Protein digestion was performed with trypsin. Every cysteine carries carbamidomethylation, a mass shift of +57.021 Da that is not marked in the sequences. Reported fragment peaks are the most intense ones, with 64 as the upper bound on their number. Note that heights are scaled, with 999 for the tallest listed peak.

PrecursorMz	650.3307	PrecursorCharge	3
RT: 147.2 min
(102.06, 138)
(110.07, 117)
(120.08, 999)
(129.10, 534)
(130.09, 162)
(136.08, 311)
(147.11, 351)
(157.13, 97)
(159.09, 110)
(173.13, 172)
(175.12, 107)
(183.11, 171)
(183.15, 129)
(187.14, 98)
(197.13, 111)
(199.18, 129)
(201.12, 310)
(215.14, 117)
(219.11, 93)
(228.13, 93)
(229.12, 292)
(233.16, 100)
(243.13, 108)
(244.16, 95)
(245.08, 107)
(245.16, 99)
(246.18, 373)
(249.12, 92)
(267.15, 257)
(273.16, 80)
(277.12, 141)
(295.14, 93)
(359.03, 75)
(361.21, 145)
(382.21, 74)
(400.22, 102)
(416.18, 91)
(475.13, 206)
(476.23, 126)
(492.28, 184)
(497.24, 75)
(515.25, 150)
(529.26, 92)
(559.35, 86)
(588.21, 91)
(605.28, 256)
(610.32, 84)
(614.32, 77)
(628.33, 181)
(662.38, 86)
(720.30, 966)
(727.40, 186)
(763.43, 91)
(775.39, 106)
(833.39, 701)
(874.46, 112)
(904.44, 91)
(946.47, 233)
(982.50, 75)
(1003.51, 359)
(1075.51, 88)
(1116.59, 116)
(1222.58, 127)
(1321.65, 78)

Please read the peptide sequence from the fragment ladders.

With a charge of 3+, the precursor at m/z 650.3307 amounts to 1947.970 Da as a neutral molecule.

We read the y series from the C-terminus, starting from water plus a proton (19.018):
y1 147.11: +128.09 = K
y2 246.18: +99.07 = V
y3 361.21: +115.03 = D
y4 476.23: +115.02 = D
y5 605.28: +129.05 = E
y6 720.30: +115.02 = D
y7 833.39: +113.09 = L/I
y8 946.47: +113.08 = L/I
y9 1075.51: +129.04 = E
y10 1222.58: +147.07 = F
y11 1321.65: +99.07 = V
The whole peptide (MH+) lies 627.33 above the last y ion, matching an open gap

Beginning at a proton (1.007), read the b ions from the N-terminus:
b2 229.12: +228.11 = a gap that could be D + L/I, or E + V, or M + P
b ion 529.26: +300.14 = a gap that could be H + Y, or N + W
b ion 628.33: +99.07 = V
b ion 727.40: +99.07 = V
b ion 874.46: +147.06 = F
b ion 1003.51: +129.05 = E
b ion 1116.59: +113.08 = L/I

Partial sequence: [228.11 Da][300.14 Da]VVFELLDEDDVK. Any L could be I.

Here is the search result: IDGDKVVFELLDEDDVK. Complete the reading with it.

The gap of 228.11 is ID, calculated 228.111.
The gap of 300.14 is GDK, calculated 300.143.
Whole peptide: calculated 1947.968 Da, measured 1947.970.

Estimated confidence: 99%
Peak annotations:
Imm-E: 102.06
Imm-F: 120.08
y1-H2O: 129.10
y1-NH3: 130.09
y1: 147.11
a2: 201.12
internal EL-CO: 215.14
b2: 229.12
internal EL: 243.13
internal DE: 245.08
y2: 246.18
internal FE-CO: 249.12
internal FE: 277.12
y3: 361.21
internal GDKV: 400.22
internal DGDK: 416.18
internal DEDD: 475.13
y4: 476.23
b5: 529.26
y5: 605.28
b6-H2O: 610.32
b6: 628.33
y6: 720.30
b7: 727.40
y7: 833.39
b8: 874.46
y8: 946.47
b9: 1003.51
y9: 1075.51
b10: 1116.59
y10: 1222.58
y11: 1321.65